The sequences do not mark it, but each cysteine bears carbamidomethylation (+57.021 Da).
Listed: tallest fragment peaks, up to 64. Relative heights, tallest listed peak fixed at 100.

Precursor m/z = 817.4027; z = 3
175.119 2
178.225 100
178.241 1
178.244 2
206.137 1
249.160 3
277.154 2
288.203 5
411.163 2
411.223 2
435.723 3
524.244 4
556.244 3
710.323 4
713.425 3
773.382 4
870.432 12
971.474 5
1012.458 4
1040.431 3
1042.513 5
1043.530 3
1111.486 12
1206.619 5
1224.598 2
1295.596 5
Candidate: HSADLWGSADALAIATPPASDDLR
ID confidence: 99%
Competing matches: none found
PTMs: none
Elemental formula: C106H164N30O37
Theoretical neutral mass: 2449.1874 Da
Share of listed intensity explained: 35%
Cleavages seen: 12 of 23
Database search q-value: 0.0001
Observed mass: 2449.186 Da
Order taken from the database: H1-D4, G7-D10, L12-A13, P18-D22
Explained peaks: 870.432 is y8; 1111.486 is b11; 971.474 is y9; 1042.513 is y10; 288.203 is y2; 1295.596 is b13; 773.382 is y7; 710.323 is b6; 524.244 is b5; 1040.431 is b10; 435.723 is y8²⁺; 556.244 is b11²⁺; 175.119 is y1; 411.163 is b4

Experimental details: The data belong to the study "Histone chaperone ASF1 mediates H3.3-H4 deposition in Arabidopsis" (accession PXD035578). The specimen is from Arabidopsis thaliana. Recorded for this sample: strain: Col-0; method: IP-MS, 140 min gradient, Orbitrap. Digest: trypsin. Acquired with HCD fragmentation.